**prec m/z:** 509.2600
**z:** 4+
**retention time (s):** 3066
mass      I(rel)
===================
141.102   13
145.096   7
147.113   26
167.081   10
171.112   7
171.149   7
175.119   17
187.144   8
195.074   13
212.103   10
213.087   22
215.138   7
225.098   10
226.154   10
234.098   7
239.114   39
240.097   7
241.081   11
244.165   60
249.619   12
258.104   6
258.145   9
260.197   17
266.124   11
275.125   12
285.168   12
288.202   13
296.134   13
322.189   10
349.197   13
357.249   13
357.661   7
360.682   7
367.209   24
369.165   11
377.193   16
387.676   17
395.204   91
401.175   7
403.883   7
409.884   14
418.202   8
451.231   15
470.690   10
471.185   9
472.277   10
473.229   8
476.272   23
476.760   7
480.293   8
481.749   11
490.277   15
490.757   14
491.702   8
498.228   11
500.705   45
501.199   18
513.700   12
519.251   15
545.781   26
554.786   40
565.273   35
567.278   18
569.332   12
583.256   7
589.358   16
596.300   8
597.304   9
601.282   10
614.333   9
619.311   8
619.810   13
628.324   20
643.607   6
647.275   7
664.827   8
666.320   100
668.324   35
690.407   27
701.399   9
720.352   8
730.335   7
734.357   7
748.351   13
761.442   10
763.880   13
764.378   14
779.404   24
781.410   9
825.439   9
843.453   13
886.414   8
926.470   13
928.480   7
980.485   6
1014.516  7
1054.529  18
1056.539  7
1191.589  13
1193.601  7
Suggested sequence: HTGVIPTHHQFITNERF [90%]
Elemental formula: C92H136N28O25; Theoretical neutral mass: 2033.0231 Da; Error: -6.0 ppm; Bond coverage: 13 of 16; Taxon: Homo sapiens; Neutral mass: 2033.011 Da; Order taken from the database: H1-T2, P6-T7, R16-F17
Interpreted peaks:
ion	m/z
b2	239.114
int TGV	258.145
b3	296.134
y2	322.189
a4	367.209
b4-H2O	377.193
b4	395.204
y3	451.231
int PTHH	473.229
b9-H2O²⁺	481.749
b5-H2O	490.277
b9²⁺	490.757
y8-NH3²⁺	519.251
b10-H2O²⁺	545.781
b10²⁺	554.786
y4	565.273
y9²⁺	596.300
int PTHHQ	601.282
b11-H2O²⁺	619.311
b11-NH3²⁺	619.810
b11²⁺	628.324
y10²⁺	664.827
y5	666.320
int PTHHQF	748.351
y12²⁺	763.880
y12²⁺ M+1	764.378
y6	779.404
b8-H2O	825.439
b8	843.453
y7	926.470
y8	1054.529
y9	1191.589

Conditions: Species: Homo sapiens. Experimental condition: material: saphenous vein tissue; clinical group: varicose vein; extract: 4 M guanidine hydrochloride extract. Precursors were fragmented using HCD.